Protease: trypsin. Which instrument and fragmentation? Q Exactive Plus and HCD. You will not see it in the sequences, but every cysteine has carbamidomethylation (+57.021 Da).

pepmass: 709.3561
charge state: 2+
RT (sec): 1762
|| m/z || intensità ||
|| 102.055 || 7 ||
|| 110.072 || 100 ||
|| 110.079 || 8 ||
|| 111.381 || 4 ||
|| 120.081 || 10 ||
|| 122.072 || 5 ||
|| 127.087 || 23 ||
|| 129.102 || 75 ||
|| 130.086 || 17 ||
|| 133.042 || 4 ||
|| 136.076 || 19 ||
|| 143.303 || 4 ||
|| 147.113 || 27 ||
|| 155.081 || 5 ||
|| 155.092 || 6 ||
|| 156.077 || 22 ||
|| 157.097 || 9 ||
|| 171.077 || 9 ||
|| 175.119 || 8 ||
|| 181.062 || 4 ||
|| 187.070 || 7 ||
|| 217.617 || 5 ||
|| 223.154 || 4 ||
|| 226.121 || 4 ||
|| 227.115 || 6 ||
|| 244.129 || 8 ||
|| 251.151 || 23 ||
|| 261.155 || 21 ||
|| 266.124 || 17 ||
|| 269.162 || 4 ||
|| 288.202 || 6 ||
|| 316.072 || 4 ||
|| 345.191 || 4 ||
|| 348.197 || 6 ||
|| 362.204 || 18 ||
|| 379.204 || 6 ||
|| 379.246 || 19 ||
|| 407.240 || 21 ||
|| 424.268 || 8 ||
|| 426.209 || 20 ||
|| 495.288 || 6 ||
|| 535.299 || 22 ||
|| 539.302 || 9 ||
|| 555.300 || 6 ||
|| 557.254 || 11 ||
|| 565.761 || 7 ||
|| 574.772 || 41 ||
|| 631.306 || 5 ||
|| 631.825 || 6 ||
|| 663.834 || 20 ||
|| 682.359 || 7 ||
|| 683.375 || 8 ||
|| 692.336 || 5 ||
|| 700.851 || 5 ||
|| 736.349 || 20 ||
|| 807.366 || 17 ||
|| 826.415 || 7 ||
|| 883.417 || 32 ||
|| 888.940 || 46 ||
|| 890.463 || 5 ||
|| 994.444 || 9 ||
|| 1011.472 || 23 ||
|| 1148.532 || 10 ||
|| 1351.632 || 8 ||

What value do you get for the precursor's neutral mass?
1416.698 Da; that is (m/z − 1.00728) times 2.

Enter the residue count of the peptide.
It has 13 residues.

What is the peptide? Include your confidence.
GVLHQFSGTETNK
P(correct): 99%

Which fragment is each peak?
102.055: E immonium
110.072: H immonium
120.081: F immonium
129.102: a2
130.086: y1-NH3
147.113: y1
157.097: b2
223.154: internal-LH-CO
244.129: y2-NH3
251.151: internal-LH
261.155: y2
266.124: internal-HQ
362.204: y3
379.246: a4
407.240: b4
535.299: b5
565.761: y10-H2O++
574.772: y10++
631.306: y11++
682.359: b6
700.851: prec-NH3++
736.349: y7
826.415: b8
883.417: y8
994.444: y9-NH3
1011.472: y9
1148.532: y10

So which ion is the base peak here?
The ion H immonium accounts for m/z 110.072: the immonium ion of histidine.

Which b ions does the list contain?
b2, b4, b5, b6 and b8.